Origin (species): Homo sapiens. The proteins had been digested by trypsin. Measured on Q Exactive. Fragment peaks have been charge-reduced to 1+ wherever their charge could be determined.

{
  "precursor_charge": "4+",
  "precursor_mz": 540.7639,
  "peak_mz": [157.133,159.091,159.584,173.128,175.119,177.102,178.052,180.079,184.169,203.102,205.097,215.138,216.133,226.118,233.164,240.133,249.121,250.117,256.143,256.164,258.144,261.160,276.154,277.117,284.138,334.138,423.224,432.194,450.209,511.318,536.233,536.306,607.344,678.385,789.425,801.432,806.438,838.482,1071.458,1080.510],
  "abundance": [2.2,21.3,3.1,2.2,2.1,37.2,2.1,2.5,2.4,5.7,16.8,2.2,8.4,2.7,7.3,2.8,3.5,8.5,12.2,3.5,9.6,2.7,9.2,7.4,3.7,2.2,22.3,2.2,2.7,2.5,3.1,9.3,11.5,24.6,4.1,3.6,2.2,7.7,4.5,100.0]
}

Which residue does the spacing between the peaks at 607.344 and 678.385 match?
The gap equals 71.041 and corresponds to alanine (A), which has a residue mass of 71.037.

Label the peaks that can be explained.
276.154 (y2) | 423.224 (y3) | 536.306 (y4) | 607.344 (y5) | 678.385 (y6) | 806.438 (y7) | 205.097 (b2) | 334.138 (b3) | 1071.458 (b9) | 536.233 (b9^2) | 258.144 (y2-H2O) | 177.102 (a2) | 1080.510 (p^2) | 226.118 (int. QP) | 233.164 (int. LF-CO) | 249.121 (int. FE-CO) | 256.143 (int. PW-CO) | 256.164 (int. AAL) | 261.160 (int. LF) | 277.117 (int. FE) | 284.138 (int. PW) | 450.209 (int. PHSQ) | 159.091 (Imm-W)

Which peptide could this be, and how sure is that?
1. GFEC(+57.02)KPHSQPWQAALFEK (firm)

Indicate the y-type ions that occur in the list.
y2, y3, y4, y5, y6 and y7.

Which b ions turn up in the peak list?
b2, b3 and b9.

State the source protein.
Kallikrein-11 (KLK11, Q9UBX7), residues 57 to 74.